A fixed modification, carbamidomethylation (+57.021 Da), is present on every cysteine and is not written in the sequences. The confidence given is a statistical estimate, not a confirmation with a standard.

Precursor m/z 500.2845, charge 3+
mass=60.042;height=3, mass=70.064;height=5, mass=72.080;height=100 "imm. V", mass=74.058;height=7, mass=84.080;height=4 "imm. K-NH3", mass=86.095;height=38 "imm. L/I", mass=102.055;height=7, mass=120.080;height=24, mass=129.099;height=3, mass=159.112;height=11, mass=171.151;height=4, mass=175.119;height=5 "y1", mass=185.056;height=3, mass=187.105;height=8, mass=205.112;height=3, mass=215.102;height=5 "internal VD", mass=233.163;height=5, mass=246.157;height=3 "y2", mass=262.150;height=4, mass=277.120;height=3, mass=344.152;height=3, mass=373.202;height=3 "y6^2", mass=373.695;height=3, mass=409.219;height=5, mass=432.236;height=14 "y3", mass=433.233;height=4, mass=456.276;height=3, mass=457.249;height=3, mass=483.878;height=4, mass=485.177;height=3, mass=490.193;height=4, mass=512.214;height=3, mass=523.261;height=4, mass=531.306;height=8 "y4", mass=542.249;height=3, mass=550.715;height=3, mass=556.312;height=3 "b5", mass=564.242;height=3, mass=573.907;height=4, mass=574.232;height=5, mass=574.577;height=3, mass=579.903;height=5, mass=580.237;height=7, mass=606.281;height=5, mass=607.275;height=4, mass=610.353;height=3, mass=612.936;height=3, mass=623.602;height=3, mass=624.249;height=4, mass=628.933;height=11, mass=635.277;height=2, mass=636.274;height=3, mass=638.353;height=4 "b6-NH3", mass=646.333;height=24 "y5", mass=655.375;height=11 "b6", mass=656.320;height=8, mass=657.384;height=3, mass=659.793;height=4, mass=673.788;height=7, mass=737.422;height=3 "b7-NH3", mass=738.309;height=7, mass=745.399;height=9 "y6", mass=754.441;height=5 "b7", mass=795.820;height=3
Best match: [Carbamyl]-VLDKGVVVDVWAR 0.65; or VLDK[Carbamyl]GVVVDVWAR 0.20
Neutral mass: 1497.832 Da

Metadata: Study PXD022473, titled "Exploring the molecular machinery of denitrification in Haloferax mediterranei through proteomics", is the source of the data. The sample was taken from Haloferax mediterranei ATCC 33500. Membrane pellet solubilised with Triton X-100, enriched by DEAE-Sepharose then Q-Sepharose; TCA precipitation, reduction, alkylation, trypsin in-solution digestion, C18 desalting; Agilent 1290 LC with AdvanceBio peptide mapping column, 6550 QTOF, positive ESI, Auto MS/MS top 20. The sample: strain: R-4 (ATCC 33500); material: membrane fraction (detergent micelles); genotype: wild type; treatment: anaerobic with 50 mM nitrate (denitrifying); time: 6 days anaerobic incubation; medium: 20% salt water with 0.5% yeast extract; extract: Triton X-100 solubilised membrane proteins; method: reversed-phase peptide LC, positive ESI QTOF, Auto MS/MS. Protein digestion was performed with trypsin. The peptide ions were fragmented by CID.